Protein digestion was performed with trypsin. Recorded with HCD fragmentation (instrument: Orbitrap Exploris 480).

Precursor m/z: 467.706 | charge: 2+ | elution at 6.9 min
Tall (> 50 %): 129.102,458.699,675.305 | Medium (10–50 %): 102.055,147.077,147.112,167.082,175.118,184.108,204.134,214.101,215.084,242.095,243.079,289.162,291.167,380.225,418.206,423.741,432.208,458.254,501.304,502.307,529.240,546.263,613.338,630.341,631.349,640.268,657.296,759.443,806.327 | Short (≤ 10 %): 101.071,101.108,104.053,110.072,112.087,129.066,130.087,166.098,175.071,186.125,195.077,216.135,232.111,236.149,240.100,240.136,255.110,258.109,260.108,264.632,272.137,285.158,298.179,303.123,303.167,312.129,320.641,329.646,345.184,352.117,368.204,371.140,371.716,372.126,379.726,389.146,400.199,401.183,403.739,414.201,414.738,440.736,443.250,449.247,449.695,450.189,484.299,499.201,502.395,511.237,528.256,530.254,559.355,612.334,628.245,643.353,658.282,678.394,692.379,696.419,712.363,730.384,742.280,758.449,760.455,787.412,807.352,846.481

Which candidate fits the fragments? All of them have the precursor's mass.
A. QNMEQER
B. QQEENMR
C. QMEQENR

Answer: C
b and y ions matched in the spectrum: 1 for A, 1 for B and 7 for C.

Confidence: 0.99
Fragment annotation:
| m/z | ion |
|---|---|
| 175.118 | y1 |
| 289.162 | y2 |
| 418.206 | y3 |
| 546.263 | y4 |
| 675.305 | y5 |
| 260.108 | b2 |
| 389.146 | b3 |
| 272.137 | y2-17 |
| 400.199 | y3-18 |
| 401.183 | y3-17 |
| 528.256 | y4-18 |
| 529.240 | y4-17 |
| 264.632 | y4-18^2+ |
| 657.296 | y5-18 |
| 658.282 | y5-17 |
| 329.646 | y5-17^2+ |
| 242.095 | b2-18 |
| 243.079 | b2-17 |
| 371.140 | b3-18 |
| 372.126 | b3-17 |
| 499.201 | b4-18 |
| 628.245 | b5-18 |
| 742.280 | b6-18 |
| 101.071 | a1 |
| 232.111 | a2 |
| 458.699 | prec-18^2+ |
| 102.055 | imm(E) |
| 104.053 | imm(M) |
| 112.087 | imm(R-17) |
Probably co-isolated: SSKEPISGK, 2+, precursor 466.76. Ions: y1 147.112, b2 175.071, y2 204.134, y3 291.167, b3 303.167, b4 432.208, y5 501.304